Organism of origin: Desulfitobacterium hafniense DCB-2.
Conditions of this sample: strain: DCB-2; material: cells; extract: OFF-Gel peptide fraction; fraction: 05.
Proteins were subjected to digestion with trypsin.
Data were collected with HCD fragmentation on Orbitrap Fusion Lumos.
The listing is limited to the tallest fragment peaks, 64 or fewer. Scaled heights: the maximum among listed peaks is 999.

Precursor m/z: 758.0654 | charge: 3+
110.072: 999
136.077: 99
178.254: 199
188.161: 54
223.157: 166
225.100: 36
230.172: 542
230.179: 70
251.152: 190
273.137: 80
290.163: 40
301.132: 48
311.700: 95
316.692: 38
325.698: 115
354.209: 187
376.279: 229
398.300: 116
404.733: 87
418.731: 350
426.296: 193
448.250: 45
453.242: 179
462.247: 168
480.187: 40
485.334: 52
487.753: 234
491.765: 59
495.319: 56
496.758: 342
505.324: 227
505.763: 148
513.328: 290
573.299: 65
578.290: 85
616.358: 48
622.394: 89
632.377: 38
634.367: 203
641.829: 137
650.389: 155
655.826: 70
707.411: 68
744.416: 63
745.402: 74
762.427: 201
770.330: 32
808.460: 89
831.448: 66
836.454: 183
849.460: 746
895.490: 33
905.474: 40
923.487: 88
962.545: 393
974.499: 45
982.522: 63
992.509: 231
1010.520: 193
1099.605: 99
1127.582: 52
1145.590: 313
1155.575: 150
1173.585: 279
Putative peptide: [+229.1629]-PVSHGESSYHLSQEEK[+229.1629] 99%
Mods: a TMT 6/10/11-plex tag on the N-terminus and a TMT 6/10/11-plex tag on K16 | Chemical formula: C93[13C]8H156N24[15N]2O33 | Matched intensity: 88% | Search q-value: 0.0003 | Protein match: DUF4446 domain-containing protein (Dhaf_4951, B8G0K7) | Neutral mass: 2271.174 Da
Fragment ions:
110.072: 999 imm H
136.077: 99 imm Y
178.254: 199 unknown
188.161: 54 unknown
223.157: 166 internal HL-CO
225.100: 36 internal SH
230.172: 542 whole tag
230.179: 70 unknown
251.152: 190 internal HL
273.137: 80 internal YH-CO
290.163: 40 unknown
301.132: 48 internal YH
311.700: 95 unknown
316.692: 38 b4-H2O²⁺
325.698: 115 b4²⁺
354.209: 187 b5²⁺
376.279: 229 y1
398.300: 116 a2
404.733: 87 unknown
418.731: 350 b6²⁺
426.296: 193 b2
448.250: 45 unknown
453.242: 179 b7-H2O²⁺
462.247: 168 b7²⁺
480.187: 40 unknown
485.334: 52 a3
487.753: 234 unknown
491.765: 59 unknown
495.319: 56 b3-H2O
496.758: 342 b8-H2O²⁺
505.324: 227 y2
505.763: 148 b8²⁺
513.328: 290 b3
573.299: 65 unknown
578.290: 85 b9-H2O²⁺
616.358: 48 y3-H2O
622.394: 89 a4
632.377: 38 b4-H2O
634.367: 203 y3
641.829: 137 unknown
650.389: 155 b4
655.826: 70 b10²⁺
707.411: 68 b5
744.416: 63 y4-H2O
745.402: 74 y4-NH3
762.427: 201 y4
770.330: 32 unknown
808.460: 89 a6
831.448: 66 y5-H2O
836.454: 183 b6
849.460: 746 y5
895.490: 33 a7
905.474: 40 b7-H2O
923.487: 88 b7
962.545: 393 y6
974.499: 45 unknown
982.522: 63 a8
992.509: 231 b8-H2O
1010.520: 193 b8
1099.605: 99 y7
1127.582: 52 unknown
1145.590: 313 a9
1155.575: 150 b9-H2O
1173.585: 279 b9